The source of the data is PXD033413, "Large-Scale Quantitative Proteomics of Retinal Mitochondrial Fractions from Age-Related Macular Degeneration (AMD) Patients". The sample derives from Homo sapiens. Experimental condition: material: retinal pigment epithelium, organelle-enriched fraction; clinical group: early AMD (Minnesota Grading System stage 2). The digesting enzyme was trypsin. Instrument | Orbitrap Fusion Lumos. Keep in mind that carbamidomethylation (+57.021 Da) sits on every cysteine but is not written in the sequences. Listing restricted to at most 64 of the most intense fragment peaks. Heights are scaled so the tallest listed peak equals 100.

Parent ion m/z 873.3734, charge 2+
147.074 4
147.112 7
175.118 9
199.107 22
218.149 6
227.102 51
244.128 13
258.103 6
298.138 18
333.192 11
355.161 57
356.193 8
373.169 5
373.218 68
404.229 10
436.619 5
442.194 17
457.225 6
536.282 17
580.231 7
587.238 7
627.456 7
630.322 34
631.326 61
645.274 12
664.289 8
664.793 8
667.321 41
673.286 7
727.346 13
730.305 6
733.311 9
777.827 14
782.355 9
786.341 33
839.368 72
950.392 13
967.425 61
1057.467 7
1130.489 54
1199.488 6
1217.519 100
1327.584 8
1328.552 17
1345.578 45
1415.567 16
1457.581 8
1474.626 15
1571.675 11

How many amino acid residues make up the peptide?
It contains 15 residues.

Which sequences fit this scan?
SSPEQSYQGDMYPTR 99%

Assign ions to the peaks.
1217.52 y(10), 839.37 y(7), 373.22 y(3), 967.43 y(8), 355.16 internal PEQ, 1130.49 y(9), 227.10 internal PE, 1345.58 y(11), 667.32 y(5), 786.34 y(13) 2+, 199.11 internal PT, 536.28 y(4), 1328.55 y(11)-NH3, 442.19 internal SPEQ, 1474.63 y(12), 777.83 y(13)-NH3 2+, 244.13 a(3), 950.39 y(8)-NH3, 1571.68 y(13), 175.12 y(1), 733.31 internal PEQSYQ, 664.79 y(11)-H2O 2+ M+1, 356.19 y(3)-NH3, 664.29 y(11)-H2O 2+, 147.07 a(2)

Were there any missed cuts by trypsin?
There are none.